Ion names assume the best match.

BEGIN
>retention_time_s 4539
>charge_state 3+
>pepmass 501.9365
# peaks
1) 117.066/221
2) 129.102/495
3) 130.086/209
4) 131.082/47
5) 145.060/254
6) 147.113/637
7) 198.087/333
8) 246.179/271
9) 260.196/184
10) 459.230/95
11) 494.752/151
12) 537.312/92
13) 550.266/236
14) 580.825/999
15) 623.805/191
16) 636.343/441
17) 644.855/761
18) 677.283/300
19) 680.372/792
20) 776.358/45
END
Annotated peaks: 147.113 [y1], 246.179 [y2], 537.312 [y9^2], 580.825 [y10^2], 644.855 [y11^2], 680.372 [y12^2], 145.060 [b2], 129.102 [y1-H2O], 130.086 [y1-NH3], 636.343 [y11-NH3^2], 198.087 [b3-H2O], 117.066 [a2]
Rank 1: GSAQSLRQEGMIVK - probable
Elemental formula: C62H110N20O21S
Monoisotopic mass: 1502.7875 Da
Precursor mass error: +0.1 ppm
Matched intensity: 81%
Cleavages seen: 6 of 13
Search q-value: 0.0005
Source protein: Adenosylhomocysteinase (ahcY, A5WA09)
Residues: 235-248
Species: Pseudomonas putida
Precursor neutral mass: 1502.788 Da
Order not shown by the fragments: G1-S2, L6-I12

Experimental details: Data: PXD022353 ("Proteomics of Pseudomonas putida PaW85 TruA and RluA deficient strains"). The sample under study is from Pseudomonas putida KT2440. Recorded for this sample: strain: PaW85 (KT2440 isogenic); material: whole cells; genotype: wild type; medium: M9 glucose + casamino acids; time: mid-log phase. The proteins underwent trypsin digestion. The instrument in this experiment was LTQ Orbitrap XL.